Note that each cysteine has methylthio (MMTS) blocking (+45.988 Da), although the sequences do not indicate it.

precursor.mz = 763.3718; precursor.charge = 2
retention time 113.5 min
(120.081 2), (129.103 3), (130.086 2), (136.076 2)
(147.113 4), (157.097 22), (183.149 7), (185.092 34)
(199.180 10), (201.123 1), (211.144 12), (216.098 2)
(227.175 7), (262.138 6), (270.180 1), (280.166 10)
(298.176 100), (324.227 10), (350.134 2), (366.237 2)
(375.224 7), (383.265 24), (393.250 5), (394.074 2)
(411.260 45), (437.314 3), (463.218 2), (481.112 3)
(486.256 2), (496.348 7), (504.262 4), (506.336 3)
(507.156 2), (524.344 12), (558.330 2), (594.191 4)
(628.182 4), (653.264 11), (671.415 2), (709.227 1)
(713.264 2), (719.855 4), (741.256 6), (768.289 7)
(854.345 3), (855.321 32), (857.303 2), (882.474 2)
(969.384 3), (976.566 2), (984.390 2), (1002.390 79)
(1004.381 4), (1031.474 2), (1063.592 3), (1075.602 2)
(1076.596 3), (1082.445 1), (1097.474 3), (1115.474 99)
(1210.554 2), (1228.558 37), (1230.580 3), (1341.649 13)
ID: SPLIIFSDCELDK, 0.99
Modified residues: only the fixed ones
Chemical formula: C67H108N14O22S2
Bonds covered: 12 of 12
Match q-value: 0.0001
Source protein: 10-formyltetrahydrofolate dehydrogenase (Aldh1l2, A0A8I5ZRH3)
Position in protein: 699-711
Precursor neutral mass: 1524.729 Da
Order not shown by the fragments: none
What each peak is:
Imm-F 120.081
y1-H2O 129.103
y1-NH3 130.086
y1 147.113
a2 157.097
internal PL-CO 183.149
b2 185.092
internal LI-CO 199.180
internal PL 211.144
internal LI 227.175
y2 262.138
a3 270.180
b3-H2O 280.166
b3 298.176
internal PLI 324.227
internal FSD 350.134
y3 375.224
a4 383.265
b4-H2O 393.250
internal DCE 394.074
b4 411.260
internal PLII 437.314
internal IFSD 463.218
y4-H2O 486.256
a5 496.348
y4 504.262
b5-H2O 506.336
internal DCEL 507.156
b5 524.344
y5 653.264
b6 671.415
y12^2 719.855
y6 768.289
y7 855.321
y8 1002.390
y9 1115.474
y10-H2O 1210.554
y10 1228.558
y11 1341.649

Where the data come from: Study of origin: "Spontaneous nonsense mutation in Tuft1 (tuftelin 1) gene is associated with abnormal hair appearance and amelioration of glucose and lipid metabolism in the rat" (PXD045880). Material from Rattus norvegicus was analysed. Conditions of this sample: strain: BXH6 recombinant inbred; material: liver; genotype: Tuft1 nonsense mutant. The peptides come from proteins digested with trypsin. Instrument: Orbitrap Exploris 480, HCD.